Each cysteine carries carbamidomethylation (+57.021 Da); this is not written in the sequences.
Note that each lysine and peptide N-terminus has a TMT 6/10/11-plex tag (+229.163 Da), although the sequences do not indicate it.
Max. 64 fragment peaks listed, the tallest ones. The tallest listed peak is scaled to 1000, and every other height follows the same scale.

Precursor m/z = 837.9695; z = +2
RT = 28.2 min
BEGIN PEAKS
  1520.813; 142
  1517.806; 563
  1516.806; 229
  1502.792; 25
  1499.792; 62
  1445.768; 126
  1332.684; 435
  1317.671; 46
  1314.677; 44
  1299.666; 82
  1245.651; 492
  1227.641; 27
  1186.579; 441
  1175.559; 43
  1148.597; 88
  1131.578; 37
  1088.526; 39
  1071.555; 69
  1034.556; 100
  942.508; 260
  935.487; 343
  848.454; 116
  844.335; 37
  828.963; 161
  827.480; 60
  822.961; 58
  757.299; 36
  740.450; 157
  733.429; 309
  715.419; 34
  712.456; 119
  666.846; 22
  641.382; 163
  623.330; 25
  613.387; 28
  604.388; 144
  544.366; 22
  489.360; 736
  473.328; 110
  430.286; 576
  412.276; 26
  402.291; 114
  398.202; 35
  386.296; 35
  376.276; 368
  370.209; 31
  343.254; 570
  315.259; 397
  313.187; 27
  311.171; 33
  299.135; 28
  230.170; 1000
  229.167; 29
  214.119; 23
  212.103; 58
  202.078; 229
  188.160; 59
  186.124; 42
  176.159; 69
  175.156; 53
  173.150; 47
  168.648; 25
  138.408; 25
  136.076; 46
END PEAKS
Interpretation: ISPNVSDEDLK (confidence 99%)
Monoisotopic mass: 1673.9242 Da | Precursor mass error: +0.2 ppm | Matched intensity: 78% | Bonds covered: 10 of 10 | Observed mass: 1673.924 Da | Residues whose order the peaks leave open: none
Matched peaks: int. NV-CO (186.124), int. PN (212.103), int. NV (214.119), tag ion (230.170), int. SPN (299.135), int. PNV (311.171), a1 (315.259), b1 (343.254), y1 (376.276), int. SPNV (398.202), a2 (402.291), b2-H2O (412.276), b2 (430.286), y2 (489.360), y3 (604.388), a4 (613.387), y9++ (623.330), b4 (641.382), y10++ (666.846), a5 (712.456), y4-H2O (715.419), y4 (733.429), b5 (740.450), b6 (827.480), parent-H2O++ (828.963), y5 (848.454), y6 (935.487), b7 (942.508), y7 (1034.556), b8 (1071.555), y8-NH3 (1131.578), y8 (1148.597), b9 (1186.579), y9-H2O (1227.641), y9 (1245.651), b10 (1299.666), y10-H2O (1314.677), y10 (1332.684)

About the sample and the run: Sample: Chryseobacterium sp. P567. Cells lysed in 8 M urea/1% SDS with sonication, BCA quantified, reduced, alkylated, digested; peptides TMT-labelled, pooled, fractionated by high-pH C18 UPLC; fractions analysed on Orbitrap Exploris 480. Conditions of this sample: strain: WX1; material: cells; time: 24 h; medium: doxycycline degradation medium. The protein sample was treated with trypsin for digestion. Measured on Orbitrap Exploris 480 (HCD).